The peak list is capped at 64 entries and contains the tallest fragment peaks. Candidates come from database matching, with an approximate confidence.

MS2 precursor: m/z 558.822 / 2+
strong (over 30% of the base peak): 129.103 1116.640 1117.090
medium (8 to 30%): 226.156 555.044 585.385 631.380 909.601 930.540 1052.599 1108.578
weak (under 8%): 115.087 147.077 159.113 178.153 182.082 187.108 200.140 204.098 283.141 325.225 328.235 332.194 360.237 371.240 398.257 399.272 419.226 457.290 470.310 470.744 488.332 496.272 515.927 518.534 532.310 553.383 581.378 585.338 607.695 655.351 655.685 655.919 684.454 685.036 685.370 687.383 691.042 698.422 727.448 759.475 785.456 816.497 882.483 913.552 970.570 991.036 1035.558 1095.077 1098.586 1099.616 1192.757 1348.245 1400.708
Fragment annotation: 147.077 (y1), 159.113 (a2), 187.108 (b2), 204.098 (y2), 283.141 (b3-18), 332.194 (y3), 371.240 (y7-18^2), 419.226 (y4), 532.310 (y5), 585.338 (b6), 631.380 (y6), 698.422 (b7), 759.475 (y7), 785.456 (b8), 816.497 (y8), 913.552 (b9), 930.540 (y9), 970.570 (b10), 1116.640 (precursor)
Sequence: SVNGKVLSKGQ
Confidence: very strong, 99%
Chemical formula: C47H85N15O16 | Theoretical neutral mass: 1115.6299 Da | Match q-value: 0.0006 | Precursor neutral mass: 1115.629 Da | Stretches of unproven order: S1-V2

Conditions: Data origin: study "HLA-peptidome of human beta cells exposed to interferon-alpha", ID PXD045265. Sample from Homo sapiens. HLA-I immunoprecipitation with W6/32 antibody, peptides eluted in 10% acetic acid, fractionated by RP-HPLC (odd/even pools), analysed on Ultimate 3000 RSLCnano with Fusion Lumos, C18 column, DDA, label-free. These peptides were analyzed without prior protease digestion.